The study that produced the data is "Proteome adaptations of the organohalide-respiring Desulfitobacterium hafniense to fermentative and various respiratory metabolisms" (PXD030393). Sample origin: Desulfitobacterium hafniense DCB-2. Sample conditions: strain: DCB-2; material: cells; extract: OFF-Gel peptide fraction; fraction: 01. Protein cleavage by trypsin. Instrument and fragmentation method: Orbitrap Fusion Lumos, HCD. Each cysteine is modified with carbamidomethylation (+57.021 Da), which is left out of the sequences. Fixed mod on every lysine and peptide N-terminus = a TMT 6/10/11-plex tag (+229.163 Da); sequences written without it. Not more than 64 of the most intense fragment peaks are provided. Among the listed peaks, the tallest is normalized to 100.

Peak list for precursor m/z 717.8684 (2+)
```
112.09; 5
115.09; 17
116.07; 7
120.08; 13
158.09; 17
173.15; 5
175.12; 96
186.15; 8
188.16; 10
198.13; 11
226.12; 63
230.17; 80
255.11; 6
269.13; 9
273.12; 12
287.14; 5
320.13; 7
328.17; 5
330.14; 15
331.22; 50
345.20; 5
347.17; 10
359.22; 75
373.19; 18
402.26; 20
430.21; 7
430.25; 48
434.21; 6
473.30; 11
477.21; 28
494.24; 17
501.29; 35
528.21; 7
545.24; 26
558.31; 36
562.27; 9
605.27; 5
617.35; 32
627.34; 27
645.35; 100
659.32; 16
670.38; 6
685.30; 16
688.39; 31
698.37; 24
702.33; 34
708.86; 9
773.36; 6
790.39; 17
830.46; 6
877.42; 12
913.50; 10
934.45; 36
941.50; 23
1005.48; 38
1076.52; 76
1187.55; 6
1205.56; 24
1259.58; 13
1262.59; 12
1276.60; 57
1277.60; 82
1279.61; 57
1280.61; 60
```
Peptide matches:
1. EAAGSAPQFGDR | 99%
Modifications: only the fixed ones; Chemical formula: C58[13C]4H96N17[15N]O21; Monoisotopic mass: 1433.7102 Da; Precursor mass error: +8.4 ppm; Matched intensity: 71%; Cleavages seen: 8 of 11; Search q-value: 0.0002; Order not shown by the fragments: A6-Q8, G10-D11
Matched peaks:
b(5)	645.35
y(1)	175.12
whole tag	230.17
y(11)	1076.52
b(1)	359.22
internal PQ	226.12
a(1)	331.22
b(2)	430.25
y(10)	1005.48
y(9)	934.45
b(4)	558.31
b(3)	501.29
y(6)-NH3	702.33
a(5)	617.35
y(4)-NH3	477.21
b(5)-H2O	627.34
internal PQFGD	545.24
b(6)-H2O	698.37
b(8)	941.50
a(2)	402.26
internal PQF	373.19
y(1)-NH3	158.09
y(7)	790.39
y(4)	494.24
y(3)-NH3	330.14
imm. F	120.08
y(8)	877.42
y(2)-NH3	273.12
a(3)	473.30
internal PQ-CO	198.13
y(3)	347.17
a(8)	913.50
precursor-H2O++	708.86
internal FGD	320.13
y(8)-H2O++	430.21
y(7)-NH3	773.36
imm. R-NH3	112.09
internal AAGS	287.14
y(5)-NH3	605.27